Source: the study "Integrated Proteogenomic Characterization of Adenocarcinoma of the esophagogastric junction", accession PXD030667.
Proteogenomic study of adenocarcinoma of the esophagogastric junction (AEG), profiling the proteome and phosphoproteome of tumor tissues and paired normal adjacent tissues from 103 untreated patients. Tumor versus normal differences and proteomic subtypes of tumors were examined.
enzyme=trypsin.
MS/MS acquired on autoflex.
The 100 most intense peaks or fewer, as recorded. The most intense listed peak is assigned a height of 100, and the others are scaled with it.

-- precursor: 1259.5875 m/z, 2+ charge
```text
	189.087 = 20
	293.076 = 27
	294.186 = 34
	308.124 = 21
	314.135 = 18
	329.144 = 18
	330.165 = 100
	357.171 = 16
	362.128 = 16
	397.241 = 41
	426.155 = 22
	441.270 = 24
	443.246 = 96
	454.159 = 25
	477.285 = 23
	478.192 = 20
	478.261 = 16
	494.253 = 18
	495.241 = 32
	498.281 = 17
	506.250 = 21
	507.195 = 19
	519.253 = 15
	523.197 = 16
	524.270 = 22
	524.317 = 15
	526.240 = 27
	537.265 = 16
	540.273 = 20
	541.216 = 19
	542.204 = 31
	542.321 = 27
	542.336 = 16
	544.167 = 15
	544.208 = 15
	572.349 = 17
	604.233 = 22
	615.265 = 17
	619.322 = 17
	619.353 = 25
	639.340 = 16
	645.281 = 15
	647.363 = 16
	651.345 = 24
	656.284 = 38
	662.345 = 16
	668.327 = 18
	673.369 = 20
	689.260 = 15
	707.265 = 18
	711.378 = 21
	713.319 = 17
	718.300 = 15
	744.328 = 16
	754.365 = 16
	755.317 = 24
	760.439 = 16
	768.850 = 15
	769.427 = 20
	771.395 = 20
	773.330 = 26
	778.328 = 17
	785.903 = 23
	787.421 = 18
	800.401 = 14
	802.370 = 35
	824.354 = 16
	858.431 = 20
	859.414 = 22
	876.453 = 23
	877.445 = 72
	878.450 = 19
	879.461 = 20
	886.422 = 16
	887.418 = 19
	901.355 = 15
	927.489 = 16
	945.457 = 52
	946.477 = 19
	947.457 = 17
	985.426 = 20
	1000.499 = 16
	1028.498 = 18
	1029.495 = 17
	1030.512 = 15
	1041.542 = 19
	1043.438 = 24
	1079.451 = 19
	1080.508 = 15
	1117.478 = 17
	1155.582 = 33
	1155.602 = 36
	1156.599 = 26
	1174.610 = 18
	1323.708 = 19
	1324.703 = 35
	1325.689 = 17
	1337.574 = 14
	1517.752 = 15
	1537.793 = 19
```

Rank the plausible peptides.
TDLLVNDNPDPAPLS[Phospho]PELQDFK
ID confidence: confident

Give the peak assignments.
330.165 b3
443.246 b4
945.457 y8-H3PO4
1155.602 y10-H3PO4
294.186 y2
542.321 b5
1156.599 y10-H3PO4 isotope
1043.438 y8
441.270 DLLV internal
876.453 y7
859.414 y7-NH3
604.233 PLS[Phospho]PE internal
189.087 a2
858.431 y7-H2O
771.395 b7
1323.708 y12-H3PO4
329.144 VND internal
639.340 b6-NH3
662.345 y12-H3PO4^2+
754.365 b7-NH3
537.265 y4
524.317 b5-H2O
519.253 y4-H2O
768.850 y13^2+

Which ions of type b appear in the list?
b3, b4, b5 and b7.

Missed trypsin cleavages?
Count: 0.

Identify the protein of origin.
Zinc finger transcription factor Trps1 (TRPS1, Q9UHF7), residues 202 to 223.